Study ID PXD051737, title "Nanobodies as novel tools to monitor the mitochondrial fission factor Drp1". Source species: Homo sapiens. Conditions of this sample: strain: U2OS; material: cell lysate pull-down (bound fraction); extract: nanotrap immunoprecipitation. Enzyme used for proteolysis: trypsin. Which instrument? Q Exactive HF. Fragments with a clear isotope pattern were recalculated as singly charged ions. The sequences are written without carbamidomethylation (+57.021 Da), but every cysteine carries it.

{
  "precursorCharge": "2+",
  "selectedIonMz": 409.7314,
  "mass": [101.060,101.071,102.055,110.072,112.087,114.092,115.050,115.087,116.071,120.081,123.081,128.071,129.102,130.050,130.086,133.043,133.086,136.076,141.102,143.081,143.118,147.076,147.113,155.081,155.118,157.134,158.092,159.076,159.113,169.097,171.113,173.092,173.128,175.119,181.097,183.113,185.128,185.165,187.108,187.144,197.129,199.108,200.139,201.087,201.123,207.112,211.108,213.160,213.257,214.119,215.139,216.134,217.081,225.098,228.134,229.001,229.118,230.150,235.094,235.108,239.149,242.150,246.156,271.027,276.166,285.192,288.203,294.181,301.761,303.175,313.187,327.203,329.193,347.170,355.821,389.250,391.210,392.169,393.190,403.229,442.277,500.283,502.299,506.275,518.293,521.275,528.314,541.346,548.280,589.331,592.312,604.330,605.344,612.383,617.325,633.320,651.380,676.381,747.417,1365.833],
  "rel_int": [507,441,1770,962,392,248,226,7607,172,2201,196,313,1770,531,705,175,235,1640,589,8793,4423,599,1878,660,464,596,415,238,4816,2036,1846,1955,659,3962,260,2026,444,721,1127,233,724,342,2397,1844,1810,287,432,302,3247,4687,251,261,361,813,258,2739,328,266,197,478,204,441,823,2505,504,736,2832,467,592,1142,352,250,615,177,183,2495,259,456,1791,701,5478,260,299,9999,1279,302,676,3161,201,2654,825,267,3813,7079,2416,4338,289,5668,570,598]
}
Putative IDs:
  AAAVLM(+15.99)AR (near certain, 99%)
Mods: oxidation on M6; Calculated monoisotopic mass: 817.4480 Da; Error: +0.3 ppm; Explained intensity: 45%; Cleavages seen: 7 of 7; From protein: Protein transport protein Sec23B (SEC23B, Q15437); Taxon: Homo sapiens; Neutral mass: 817.448 Da; Specificity: one end was not made by the enzyme
Identified fragments: {"immonium R-NH3": 112.087, "a2": 115.087, "b2": 143.081, "y1-NH3": 158.092, "y1": 175.119, "b3": 214.119, "internal-AAV": 242.150, "y2": 246.156, "a4": 285.192, "y5^2": 303.175, "b4": 313.187, "y3-CH4SO": 329.193, "y3": 393.190, "y4-CH4SO": 442.277, "y4": 506.275, "y5-CH4SO": 541.346, "y5": 605.344, "y6-CH4SO": 612.383, "y6": 676.381, "y7": 747.417}